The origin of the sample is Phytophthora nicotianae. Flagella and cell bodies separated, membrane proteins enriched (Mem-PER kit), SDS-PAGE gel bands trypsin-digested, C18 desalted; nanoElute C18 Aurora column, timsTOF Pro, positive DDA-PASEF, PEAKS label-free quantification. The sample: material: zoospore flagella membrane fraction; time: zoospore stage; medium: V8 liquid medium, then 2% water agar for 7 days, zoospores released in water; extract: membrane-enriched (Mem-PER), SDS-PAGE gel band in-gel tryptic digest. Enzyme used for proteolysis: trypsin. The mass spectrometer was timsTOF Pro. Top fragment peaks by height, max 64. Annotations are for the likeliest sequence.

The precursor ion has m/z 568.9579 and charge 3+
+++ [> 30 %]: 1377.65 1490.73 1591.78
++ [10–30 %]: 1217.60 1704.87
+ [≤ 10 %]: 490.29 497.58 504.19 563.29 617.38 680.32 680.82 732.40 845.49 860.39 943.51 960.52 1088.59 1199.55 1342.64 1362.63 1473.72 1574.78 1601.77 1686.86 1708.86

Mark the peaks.
617.38 → y5
732.40 → y6 +D
845.49 → y7 +L
960.52 → y8 +D
1217.60 → y10 +EQ
1377.65 → y11 +C[Carbamidomethyl]
1490.73 → y12 +L
497.58 → y12+++
1591.78 → y13 +T
860.39 → b7
680.32 → y11-H2O++
680.82 → y11-NH3++
1473.72 → y12-NH3
1199.55 → b10-NH3
563.29 → prec-NH3+++
1704.87 → prec

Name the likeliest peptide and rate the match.
ITLC[Carbamidomethyl]EQDLDKNTVR
Estimated confidence: firm